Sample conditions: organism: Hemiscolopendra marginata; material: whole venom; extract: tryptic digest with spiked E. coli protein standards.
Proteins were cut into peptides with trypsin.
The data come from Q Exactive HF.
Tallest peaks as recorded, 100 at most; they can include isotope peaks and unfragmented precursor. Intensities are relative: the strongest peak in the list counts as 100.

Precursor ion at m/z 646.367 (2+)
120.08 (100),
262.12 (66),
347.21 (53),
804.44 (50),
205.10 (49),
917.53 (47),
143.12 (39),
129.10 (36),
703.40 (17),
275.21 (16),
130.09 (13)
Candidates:
#1 FGGILTAEDLKK (99%)
Formula: C59H98N14O18 | Theoretical neutral mass: 1290.7184 Da | Intensity explained: 81% | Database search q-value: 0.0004 | Measured neutral mass: 1290.719 Da | Order not fixed by the main ion series: F1-G2, A7-L10
Peak annotations:
275.21  y2 +KK
703.40  y6
804.44  y7 +T
917.53  y8 +L
205.10  b2 +FG
262.12  b3 +G
129.10  y1-H2O
130.09  y1-NH3
120.08  immonium F